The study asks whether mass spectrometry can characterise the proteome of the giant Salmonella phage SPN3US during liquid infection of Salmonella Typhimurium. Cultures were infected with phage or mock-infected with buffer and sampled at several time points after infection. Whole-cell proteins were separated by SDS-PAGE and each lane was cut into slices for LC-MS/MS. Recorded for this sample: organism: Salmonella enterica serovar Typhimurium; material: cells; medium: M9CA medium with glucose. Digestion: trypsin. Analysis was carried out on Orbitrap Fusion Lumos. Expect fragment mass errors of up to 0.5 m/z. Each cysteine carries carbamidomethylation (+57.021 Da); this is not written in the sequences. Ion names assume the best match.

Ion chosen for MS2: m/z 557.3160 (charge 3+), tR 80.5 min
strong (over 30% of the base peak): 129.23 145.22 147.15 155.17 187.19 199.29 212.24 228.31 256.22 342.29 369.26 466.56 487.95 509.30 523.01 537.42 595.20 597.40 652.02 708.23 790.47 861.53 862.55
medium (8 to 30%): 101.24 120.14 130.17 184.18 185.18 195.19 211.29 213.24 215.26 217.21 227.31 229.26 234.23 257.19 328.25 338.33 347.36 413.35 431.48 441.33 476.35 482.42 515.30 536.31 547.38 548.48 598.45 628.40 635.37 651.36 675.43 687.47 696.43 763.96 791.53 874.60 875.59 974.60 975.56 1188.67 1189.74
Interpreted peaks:
147.15	y1
234.23	y2
347.36	y3
476.35	y4
547.38	y5
675.43	y6
338.33	y6++
790.47	y7
861.53	y8
431.48	y8++
974.60	y9
487.95	y9++
537.42	y10++
1188.67	y11
595.20	y11++
651.36	y12++
708.23	y13++
515.30	y14+++
256.22	b2
369.26	b3
185.18	b3++
482.42	b4
597.40	b5
696.43	b6
217.21	y2-NH3
228.31	a2
598.45	b5 M+1
862.55	y8 M+1
Candidate: [Delta:H(2)C(2)]-TQLIDVIADKAELSK, probability 85%
Explained intensity: 52%
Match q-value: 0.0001
Measured neutral mass: 1668.926 Da
Order taken from the database: none